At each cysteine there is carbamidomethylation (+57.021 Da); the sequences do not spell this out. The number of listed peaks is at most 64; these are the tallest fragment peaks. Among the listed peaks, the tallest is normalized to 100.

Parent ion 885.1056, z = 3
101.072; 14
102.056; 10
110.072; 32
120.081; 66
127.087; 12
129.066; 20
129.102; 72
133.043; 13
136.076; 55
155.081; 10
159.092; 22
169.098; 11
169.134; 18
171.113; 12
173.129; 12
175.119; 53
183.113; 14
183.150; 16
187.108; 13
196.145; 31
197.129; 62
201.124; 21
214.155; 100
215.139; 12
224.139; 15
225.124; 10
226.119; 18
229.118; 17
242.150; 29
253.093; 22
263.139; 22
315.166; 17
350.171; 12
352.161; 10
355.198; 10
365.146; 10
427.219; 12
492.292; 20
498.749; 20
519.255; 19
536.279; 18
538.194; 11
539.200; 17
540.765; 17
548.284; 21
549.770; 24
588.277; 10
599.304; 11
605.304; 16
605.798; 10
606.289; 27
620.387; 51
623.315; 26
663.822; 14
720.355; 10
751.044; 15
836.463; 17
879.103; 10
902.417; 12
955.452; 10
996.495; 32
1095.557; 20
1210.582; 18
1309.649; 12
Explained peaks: {"175.119": "y1", "492.292": "y4", "620.387": "y5", "836.463": "y7", "996.495": "y8", "498.749": "y8++", "1095.557": "y9", "548.284": "y9++", "1210.582": "y10", "605.798": "y10++", "1309.649": "y11", "242.150": "b2", "224.139": "b2-H2O", "225.124": "b2-NH3", "549.770": "b10-H2O++", "599.304": "b11-H2O++", "663.822": "b12-H2O++", "101.072": "a1", "214.155": "a2", "879.103": "precursor-H2O+++", "171.113": "internal-GL", "173.129": "internal-TV-CO", "183.113": "internal-TV-H2O", "201.124": "internal-TV", "229.118": "internal-VE", "427.219": "internal-PTVE", "102.056": "immonium E", "120.081": "immonium F", "133.043": "immonium C(cam)"}
Matches:
  QIFDSRGNPTVEVDVCTDKGLFR (0.90)
PTMs: only the fixed ones | Calculated mass: 2652.2966 Da | Precursor mass error: -0.6 ppm | Explained intensity: 49% | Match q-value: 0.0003 | Observed mass: 2652.295 Da

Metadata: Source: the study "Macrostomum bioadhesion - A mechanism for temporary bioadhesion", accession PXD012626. Sampled organism(s): Macrostomum lignano. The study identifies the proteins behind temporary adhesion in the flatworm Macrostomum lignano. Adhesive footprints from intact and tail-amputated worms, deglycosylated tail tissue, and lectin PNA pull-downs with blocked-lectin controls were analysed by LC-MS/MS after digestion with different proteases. Experimental condition: strain: DV1. Proteolysis was carried out with trypsin. For these measurements the instrument was Q Exactive and fragmentation was done by HCD.